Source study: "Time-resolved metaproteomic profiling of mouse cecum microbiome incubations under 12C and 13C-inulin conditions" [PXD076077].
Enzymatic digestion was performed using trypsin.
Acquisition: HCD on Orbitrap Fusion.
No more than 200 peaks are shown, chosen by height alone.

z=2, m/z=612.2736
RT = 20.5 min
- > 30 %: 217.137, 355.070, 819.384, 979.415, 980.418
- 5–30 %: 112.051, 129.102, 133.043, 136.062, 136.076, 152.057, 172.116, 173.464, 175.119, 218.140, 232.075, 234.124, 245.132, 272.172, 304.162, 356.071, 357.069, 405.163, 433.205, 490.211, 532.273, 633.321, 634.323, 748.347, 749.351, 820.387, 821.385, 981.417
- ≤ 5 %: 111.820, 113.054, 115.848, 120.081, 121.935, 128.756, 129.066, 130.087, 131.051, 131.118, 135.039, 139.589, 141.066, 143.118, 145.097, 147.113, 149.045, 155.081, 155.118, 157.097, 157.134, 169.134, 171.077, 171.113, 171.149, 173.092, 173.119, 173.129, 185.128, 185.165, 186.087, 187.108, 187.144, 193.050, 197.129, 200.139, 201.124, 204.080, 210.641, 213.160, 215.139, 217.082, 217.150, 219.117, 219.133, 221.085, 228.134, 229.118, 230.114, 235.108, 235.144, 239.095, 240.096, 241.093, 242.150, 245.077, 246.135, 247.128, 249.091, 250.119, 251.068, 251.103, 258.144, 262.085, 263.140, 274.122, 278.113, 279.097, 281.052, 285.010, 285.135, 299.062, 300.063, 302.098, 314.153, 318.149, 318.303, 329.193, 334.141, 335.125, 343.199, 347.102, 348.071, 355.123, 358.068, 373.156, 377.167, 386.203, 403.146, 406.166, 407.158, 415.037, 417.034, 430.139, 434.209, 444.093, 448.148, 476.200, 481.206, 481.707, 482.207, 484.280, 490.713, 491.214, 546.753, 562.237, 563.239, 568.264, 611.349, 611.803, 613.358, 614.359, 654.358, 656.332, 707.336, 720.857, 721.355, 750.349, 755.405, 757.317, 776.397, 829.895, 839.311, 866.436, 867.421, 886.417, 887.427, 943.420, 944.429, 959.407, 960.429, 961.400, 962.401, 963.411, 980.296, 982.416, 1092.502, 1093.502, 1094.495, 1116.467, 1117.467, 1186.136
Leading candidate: MIC[Carbamidomethyl]ADTVEER (high, 99%)
Formula: C48H82N14O19S2 | Monoisotopic mass: 1222.5322 Da | Intensity explained: 60% | Bonds covered: 9 of 9 | Precursor neutral mass: 1222.533 Da | Termini: one end was not made by the enzyme | Residues whose order the peaks leave open: none
Assigned peaks:
| m/z | ion |
|---|---|
| 133.043 | Imm-C(cam) |
| 173.129 | internal-TV-CO |
| 175.119 | y1 |
| 201.124 | internal-TV |
| 204.080 | internal-C[Carbamidomethyl]A-CO |
| 217.082 | internal-DT |
| 217.137 | a2 |
| 218.140 | a2 iso1 |
| 229.118 | internal-VE |
| 232.075 | internal-C[Carbamidomethyl]A |
| 245.132 | b2 |
| 246.135 | b2 iso1 |
| 274.122 | internal-IC[Carbamidomethyl] |
| 304.162 | y2 |
| 347.102 | internal-C[Carbamidomethyl]AD |
| 377.167 | a3 |
| 405.163 | b3 |
| 406.166 | b3 iso1 |
| 433.205 | y3 |
| 434.209 | y3 iso1 |
| 448.148 | internal-C[Carbamidomethyl]ADT |
| 476.200 | b4 |
| 481.206 | y8-H2O 2+ |
| 481.707 | y8-H2O 2+ iso1 |
| 482.207 | y8-H2O 2+ iso2 |
| 490.211 | y8 2+ |
| 490.713 | y8 2+ iso1 |
| 491.214 | y8 2+ iso2 |
| 532.273 | y4 |
| 546.753 | y9 2+ |
| 633.321 | y5 |
| 634.323 | y5 iso1 |
| 748.347 | y6 |
| 749.351 | y6 iso1 |
| 750.349 | y6 iso2 |
| 819.384 | y7 |
| 820.387 | y7 iso1 |
| 821.385 | y7 iso2 |
| 961.400 | y8-H2O |
| 962.401 | y8-H2O iso1 |
| 963.411 | y8-H2O iso2 |
| 979.415 | y8 |
| 980.418 | y8 iso1 |
| 981.417 | y8 iso2 |
| 982.416 | y8 iso3 |
| 1092.502 | y9 |
| 1093.502 | y9 iso1 |
| 1094.495 | y9 iso2 |